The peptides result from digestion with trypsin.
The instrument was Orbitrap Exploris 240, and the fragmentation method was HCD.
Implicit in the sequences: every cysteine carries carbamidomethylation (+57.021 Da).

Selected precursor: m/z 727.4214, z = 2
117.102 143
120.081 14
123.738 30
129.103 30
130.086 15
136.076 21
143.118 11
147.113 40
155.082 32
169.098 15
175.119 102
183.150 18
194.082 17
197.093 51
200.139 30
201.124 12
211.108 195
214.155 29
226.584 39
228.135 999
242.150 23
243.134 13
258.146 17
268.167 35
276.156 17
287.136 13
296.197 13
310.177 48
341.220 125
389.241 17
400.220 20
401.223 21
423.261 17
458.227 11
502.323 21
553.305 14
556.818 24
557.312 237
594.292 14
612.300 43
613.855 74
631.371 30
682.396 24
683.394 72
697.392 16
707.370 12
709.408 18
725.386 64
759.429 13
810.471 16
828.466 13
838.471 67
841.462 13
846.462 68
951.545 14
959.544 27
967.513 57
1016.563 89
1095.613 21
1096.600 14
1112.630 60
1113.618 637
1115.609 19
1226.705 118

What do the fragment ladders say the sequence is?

The neutral mass calculated from the precursor m/z 727.4214 and charge 2+ is 1452.828 Da.

y series | from C-terminus | start H2O + H+ (19.018):
y1 147.113: +128.095 = K
y2 276.156: +129.043 = a mass that would fit E
y3 389.241: +113.085 = L/I
y4 502.323: +113.082 = L/I
y5 631.371: +129.048 = E
y6 759.429: +128.058 = Q
y7 846.462: +87.033 = S
y8 959.544: +113.082 = L/I
y9 1016.563: +57.019 = G
y10 1113.618: +97.055 = P
y11 1226.705: +113.087 = L/I
From the last y ion to the whole peptide (MH+): 227.13 = a gap (could be A + R, or L/I + N, or Q + V, in either order)

b series | from N-terminus | start H+ (1.007):
b2 228.135: +227.128 = a gap (could be A + R, or L/I + N, or Q + V, in either order)
b3 341.220: +113.085 = L/I

These steps get as far as [227.128 Da]LPGLSQELL[129.043 Da]K, leaving the gaps open. Any L could be I.

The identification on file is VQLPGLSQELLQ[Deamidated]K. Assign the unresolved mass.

VQ accounts for the 227.128 gap (calc. 227.127).
Q[Deamidated] accounts for the 129.043 gap (calc. 129.043).
The whole peptide comes to 1452.819 Da, against 1452.828 measured.

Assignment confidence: very high
Ions assigned: y1-H2O+ at 129.103; y1-NH3+ at 130.086; y1+ at 147.113; internal PG at 155.082; a2+ at 200.139; internal LS at 201.124; b2-NH3+ at 211.108; internal QL-CO at 214.155; b2+ at 228.135; internal QL at 242.150; internal EL at 243.134; y2-H2O+ at 258.146; internal LPG at 268.167; y2+ at 276.156; b3+ at 341.220; y3+ at 389.241; internal LSQE at 458.227; y4+ at 502.323; y10++ at 557.312; internal PGLSQE at 612.300; y11++ at 613.855; y5+ at 631.371; y6+ at 759.429; y7+ at 846.462; y8+ at 959.544; y9+ at 1016.563; y10-H2O+ at 1095.613; y10-NH3+ at 1096.600; y10+ at 1113.618; y11+ at 1226.705